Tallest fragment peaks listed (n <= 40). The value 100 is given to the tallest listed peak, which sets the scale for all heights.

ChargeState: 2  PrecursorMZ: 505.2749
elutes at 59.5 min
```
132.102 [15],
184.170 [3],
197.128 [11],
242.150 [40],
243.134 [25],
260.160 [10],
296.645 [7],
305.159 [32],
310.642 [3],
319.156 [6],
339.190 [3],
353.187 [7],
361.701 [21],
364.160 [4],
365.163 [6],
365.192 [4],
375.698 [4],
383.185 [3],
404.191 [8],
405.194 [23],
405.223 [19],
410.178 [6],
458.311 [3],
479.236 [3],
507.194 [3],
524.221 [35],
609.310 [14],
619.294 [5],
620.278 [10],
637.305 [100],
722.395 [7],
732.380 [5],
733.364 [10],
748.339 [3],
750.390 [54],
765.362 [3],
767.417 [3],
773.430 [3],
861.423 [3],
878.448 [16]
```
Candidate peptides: {"SANHNILQI": "very strong, 99%"}
Calculated mass: 1008.5352 Da
Share of listed intensity explained: 70%
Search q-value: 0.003
Order taken from the database: S1-H4
Peak labels: 637.305: b6, 750.390: b7, 242.150: y2-H2O, 524.221: b5, 243.134: y2-NH3, 878.448: b8, 132.102: y1, 609.310: a6, 260.160: y2, 733.364: b7-NH3, 620.278: b6-NH3, 722.395: a7, 410.178: b4, 319.156: b6++, 619.294: b6-H2O, 732.380: b7-H2O, 365.192: HNI internal, 375.698: b7++, 479.236: NHNI internal, 861.423: b8-NH3, 310.642: b6-NH3++, 507.194: b5-NH3

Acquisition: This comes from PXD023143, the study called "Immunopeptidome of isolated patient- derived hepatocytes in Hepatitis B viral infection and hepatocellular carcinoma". The biological source of the sample is Homo sapiens. Sample conditions: extract: HLA-I bound peptides (immunoprecipitation). The samples were not digested with a protease. Spectra from Orbitrap Fusion Lumos, fragmentation method HCD.